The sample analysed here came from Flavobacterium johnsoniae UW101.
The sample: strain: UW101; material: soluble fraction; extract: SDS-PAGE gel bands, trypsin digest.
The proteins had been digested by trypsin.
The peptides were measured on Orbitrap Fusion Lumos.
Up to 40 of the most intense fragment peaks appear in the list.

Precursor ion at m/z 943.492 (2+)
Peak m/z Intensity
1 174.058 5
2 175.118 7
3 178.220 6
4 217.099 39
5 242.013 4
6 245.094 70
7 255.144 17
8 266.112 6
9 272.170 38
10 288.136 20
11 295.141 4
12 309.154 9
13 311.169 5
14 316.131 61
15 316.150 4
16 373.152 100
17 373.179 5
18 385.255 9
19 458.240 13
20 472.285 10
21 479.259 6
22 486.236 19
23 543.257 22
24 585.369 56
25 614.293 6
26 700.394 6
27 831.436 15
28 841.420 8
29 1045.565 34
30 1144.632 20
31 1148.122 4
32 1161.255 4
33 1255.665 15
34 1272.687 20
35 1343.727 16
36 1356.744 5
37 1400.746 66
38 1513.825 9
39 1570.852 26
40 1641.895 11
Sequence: [Delta:H(2)C(2)]-M[Oxidation]AAGLGAQVTIMDLSLPR
Estimated confidence: very likely
Mods: an acetaldehyde adduct on the N-terminus and oxidation on M1; Calculated monoisotopic mass: 1884.9801 Da; Protein: Alanine dehydrogenase (Fjoh_0022, A5FP13); Position in protein: 186-203; Observed mass: 1884.969 Da
Peak labels: y1 = 175.118 | y2 = 272.170 | y3 = 385.255 | y4 = 472.285 | y5 = 585.369 | y6 = 700.394 | y7 = 831.436 | y9 = 1045.565 | y10 = 1144.632 | y11 = 1272.687 | y12 = 1343.727 | y13 = 1400.746 | y14 = 1513.825 | y15 = 1570.852 | y16 = 1641.895 | b1 = 174.058 | b2 = 245.094 | b3 = 316.131 | b4 = 373.152 | b5 = 486.236 | b6 = 543.257 | b7 = 614.293 | b9 = 841.420 | y2-NH3 = 255.144 | y11-NH3 = 1255.665 | b4-CH4SO = 309.154 | b6-CH4SO = 479.259 | a2 = 217.099 | a3 = 288.136 | a5 = 458.240 | int. DLS = 316.150